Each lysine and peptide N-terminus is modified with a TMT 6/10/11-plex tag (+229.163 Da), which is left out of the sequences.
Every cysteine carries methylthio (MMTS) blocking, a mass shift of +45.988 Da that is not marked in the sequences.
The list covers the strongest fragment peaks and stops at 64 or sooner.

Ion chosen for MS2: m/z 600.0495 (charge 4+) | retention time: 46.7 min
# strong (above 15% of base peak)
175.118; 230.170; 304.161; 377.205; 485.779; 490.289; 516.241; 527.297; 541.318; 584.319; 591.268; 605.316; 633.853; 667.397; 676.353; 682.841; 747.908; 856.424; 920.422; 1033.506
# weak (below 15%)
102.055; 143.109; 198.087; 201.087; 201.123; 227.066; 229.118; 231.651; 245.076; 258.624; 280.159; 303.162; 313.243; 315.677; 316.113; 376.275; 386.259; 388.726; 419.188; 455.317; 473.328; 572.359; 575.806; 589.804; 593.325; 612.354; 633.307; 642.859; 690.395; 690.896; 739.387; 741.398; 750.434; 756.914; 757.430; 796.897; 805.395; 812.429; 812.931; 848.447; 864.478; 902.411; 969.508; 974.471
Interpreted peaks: 175.118 is y1, 304.161 is y2, 419.188 is y3, 516.241 is y4, 258.624 is y4++, 485.779 is y6++, 633.307 is y8++, 682.841 is y9++, 739.387 is y10++, 796.897 is y11++, 377.205 is b1, 490.289 is b2, 605.316 is b3, 676.353 is b4, 805.395 is b5, 920.422 is b6, 1033.506 is b7, 527.297 is y7-H3PO4++, 584.319 is y8-H3PO4++, 633.853 is y9-H3PO4++, 690.395 is y10-H3PO4++, 747.908 is y11-H3PO4++, 812.429 is y12-H3PO4++, 541.318 is b3-CH4SO, 612.354 is b4-CH4SO, 741.398 is b5-CH4SO, 856.424 is b6-CH4SO, 902.411 is b6-H2O, 969.508 is b7-CH4SO, 201.087 is int AE, 201.123 is int LD-CO, 227.066 is int ED-H2O, 229.118 is int LD, 245.076 is int ED, 316.113 is int DAE, 455.317 is int PK, 667.397 is int PKPD, 102.055 is imm. E, 230.170 is intact tag, 690.896 is y10-H3PO4++ 13C, 812.931 is y12-H3PO4++ 13C
Putative peptide: M(ox)LDAEDIVNT(ph)PKPDER
Match confidence: 0.99
Not ruled out: n/a
Modified residues: oxidation on M1 and phosphorylation on T10
Chemical formula: C93[13C]8H168N23[15N]2O37PS
Calculated monoisotopic mass: 2396.1700 Da
Precursor mass error: -0.5 ppm
Matched intensity: 84%
Backbone bonds with an ion: 13 of 15
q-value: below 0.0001
Organism: Mus musculus
Stretches of unproven order: N9-T10, P11-K12

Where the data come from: Sample: Mus musculus. Conditions of this sample: strain: C57BL/6J; material: quadriceps muscle; extract: TiO2 phosphopeptide enrichment (acetyl-lysine flow-through); sex: female; mixed groups: young, aged, aged + Corylin, pooled reference. Peptides were produced with trypsin as the protease. Instrument used: Orbitrap Fusion Lumos.